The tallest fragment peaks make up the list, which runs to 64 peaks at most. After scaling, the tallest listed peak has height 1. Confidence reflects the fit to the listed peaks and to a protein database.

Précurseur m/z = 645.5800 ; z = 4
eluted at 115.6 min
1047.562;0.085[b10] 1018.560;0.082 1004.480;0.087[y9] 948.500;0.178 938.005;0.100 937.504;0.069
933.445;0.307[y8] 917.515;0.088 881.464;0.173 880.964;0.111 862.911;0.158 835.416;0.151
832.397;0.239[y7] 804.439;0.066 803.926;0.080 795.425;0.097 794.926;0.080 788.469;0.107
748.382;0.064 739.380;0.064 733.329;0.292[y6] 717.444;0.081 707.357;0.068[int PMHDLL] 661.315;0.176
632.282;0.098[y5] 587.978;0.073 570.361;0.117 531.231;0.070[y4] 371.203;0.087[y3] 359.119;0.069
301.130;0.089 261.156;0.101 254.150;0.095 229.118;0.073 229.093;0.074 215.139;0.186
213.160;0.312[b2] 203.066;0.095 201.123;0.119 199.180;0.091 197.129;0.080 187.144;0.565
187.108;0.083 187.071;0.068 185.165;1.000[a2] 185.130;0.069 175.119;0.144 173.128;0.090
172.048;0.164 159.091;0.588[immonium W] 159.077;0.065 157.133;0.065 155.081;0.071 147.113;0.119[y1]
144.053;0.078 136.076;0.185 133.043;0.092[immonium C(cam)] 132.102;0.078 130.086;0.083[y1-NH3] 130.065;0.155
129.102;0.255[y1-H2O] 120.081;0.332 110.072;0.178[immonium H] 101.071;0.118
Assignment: IVGAPMHDLLLWNNATVTTC(cam)HSK via the M+1 peak
Estimated confidence: 90%
Chemical formula: C113H180N32O33S2
Monoisotopic mass: 2577.2832 Da
Explained intensity: 42%
Cleavages seen: 10 of 22
From protein: C-1-tetrahydrofolate synthase, cytoplasmic (MTHFD1, P11586)
Protein positions: 176-198
Species: Homo sapiens
Order not fixed by the main ion series: I1-V2, G3-L10, L11-N14, H21-S22

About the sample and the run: Species: Homo sapiens. Sample details: strain: primary erythroid progenitor (CFU-E) cells; material: whole cell lysate; clinical group: healthy donor; treatment: unstimulated, growth factor deprived; method: label-free LC-MS/MS, Q Exactive. The proteins were cleaved with trypsin. The peptide ions were fragmented by HCD.